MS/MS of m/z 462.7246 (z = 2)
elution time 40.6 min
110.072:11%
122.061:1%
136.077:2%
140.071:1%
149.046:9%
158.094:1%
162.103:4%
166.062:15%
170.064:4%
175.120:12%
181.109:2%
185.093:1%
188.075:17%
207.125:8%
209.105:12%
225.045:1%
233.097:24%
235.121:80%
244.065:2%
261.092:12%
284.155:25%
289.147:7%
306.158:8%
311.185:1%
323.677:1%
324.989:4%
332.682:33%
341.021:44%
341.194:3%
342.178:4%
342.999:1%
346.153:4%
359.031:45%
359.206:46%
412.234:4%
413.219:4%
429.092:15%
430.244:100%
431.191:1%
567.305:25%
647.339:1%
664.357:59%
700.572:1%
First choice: MEPHAPSR
Confidence: 0.99
Calculated mass: 923.4283 Da; Error: +6.8 ppm; Intensity explained: 72%; Backbone bonds with an ion: 5 of 7; Protein's organism: Homo sapiens
Ions assigned:
110.072:11% imm(H)
122.061:1% ?
136.077:2% ?
140.071:1% ?
149.046:9% ?
158.094:1% y1-NH3
162.103:4% ?
166.062:15% ?
170.064:4% ?
175.120:12% y1
181.109:2% int. HA-CO
185.093:1% int. PS
188.075:17% ?
207.125:8% int. PH-CO
209.105:12% int. HA
225.045:1% ?
233.097:24% a2
235.121:80% int. PH
244.065:2% ?
261.092:12% b2
284.155:25% y5(2+)
289.147:7% ?
306.158:8% int. PHA
311.185:1% ?
323.677:1% y6-H2O(2+)
324.989:4% ?
332.682:33% y6(2+)
341.021:44% ?
341.194:3% y3-H2O
342.178:4% y3-NH3
342.999:1% ?
346.153:4% ?
359.031:45% ?
359.206:46% y3
412.234:4% y4-H2O
413.219:4% y4-NH3
429.092:15% ?
430.244:100% y4
431.191:1% ?
567.305:25% y5
647.339:1% ?
664.357:59% y6
700.572:1% ?

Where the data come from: The sample was sourced from Homo sapiens. Fragmentation technique: HCD.